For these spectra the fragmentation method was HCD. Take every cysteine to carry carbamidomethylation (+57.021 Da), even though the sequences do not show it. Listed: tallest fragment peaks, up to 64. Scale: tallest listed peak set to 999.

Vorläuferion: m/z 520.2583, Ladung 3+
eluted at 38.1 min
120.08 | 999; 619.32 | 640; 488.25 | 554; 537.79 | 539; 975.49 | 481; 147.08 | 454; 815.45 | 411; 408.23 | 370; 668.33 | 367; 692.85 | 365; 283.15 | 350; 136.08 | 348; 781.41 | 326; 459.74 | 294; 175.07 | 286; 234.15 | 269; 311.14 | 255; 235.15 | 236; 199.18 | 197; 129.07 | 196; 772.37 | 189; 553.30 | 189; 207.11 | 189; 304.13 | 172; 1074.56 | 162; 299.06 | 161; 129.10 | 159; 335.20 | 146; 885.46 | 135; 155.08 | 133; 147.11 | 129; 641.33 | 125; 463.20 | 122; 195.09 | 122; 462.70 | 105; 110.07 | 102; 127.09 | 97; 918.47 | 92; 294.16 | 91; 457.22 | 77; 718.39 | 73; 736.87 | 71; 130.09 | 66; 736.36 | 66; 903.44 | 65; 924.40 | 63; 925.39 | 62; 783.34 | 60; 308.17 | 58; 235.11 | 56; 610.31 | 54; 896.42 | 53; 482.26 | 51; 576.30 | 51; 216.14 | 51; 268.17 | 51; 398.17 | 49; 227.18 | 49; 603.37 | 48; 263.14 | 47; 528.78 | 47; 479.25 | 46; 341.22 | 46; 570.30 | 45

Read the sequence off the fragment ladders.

Given a precursor m/z of 520.2583 and a charge of 3+, the neutral mass equals 1557.753 Da.

We read the y series from the C-terminus, starting from water plus a proton (19.018):
y1 147.11: +128.09 = K
y2 234.15: +87.04 = S
y3 335.20: +101.05 = T
y4 482.26: +147.06 = F
y5 553.30: +71.04 = A
y6 668.33: +115.03 = D
y7 781.41: +113.08 = L/I
y8 918.47: +137.06 = H
y9 975.49: +57.02 = G
y10 1074.56: +99.07 = V
Intact peptide (MH+) less the final y ion: 484.20 = an unread stretch

What the steps support is <gap 484.20>VGHLDAFTSK; they leave the rest open. Read L as L or I.

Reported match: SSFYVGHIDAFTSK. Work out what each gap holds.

Gap 484.20 -> SSFY (484.196)
The peptide's calculated mass is 1557.746 Da.

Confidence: secure
Marked peaks: imm(F) 120.08, y11++ 619.32, y9++ 488.25, y10++ 537.79, y9 975.49, a2 147.08, y6 668.33, y12++ 692.85, internal FY-CO 283.15, imm(Y) 136.08, y7 781.41, y8++ 459.74, b2 175.07, y2 234.15, internal FY 311.14, internal YV-CO 235.15, y5 553.30, internal SF-CO 207.11, b3-H2O 304.13, y10 1074.56, y1-H2O 129.10, y3 335.20, y1 147.11, internal GH 195.09, imm(H) 110.07, y8 918.47, internal VGH 294.16, internal YVGH 457.22, y13++ M+1 736.87, y1-NH3 130.09, y13++ 736.36, internal GHI 308.17, internal SF 235.11, y11-H2O++ 610.31, y4 482.26, y2-H2O 216.14, internal SFY 398.17, internal YV 263.14, y10-H2O++ 528.78, y9-H2O++ 479.25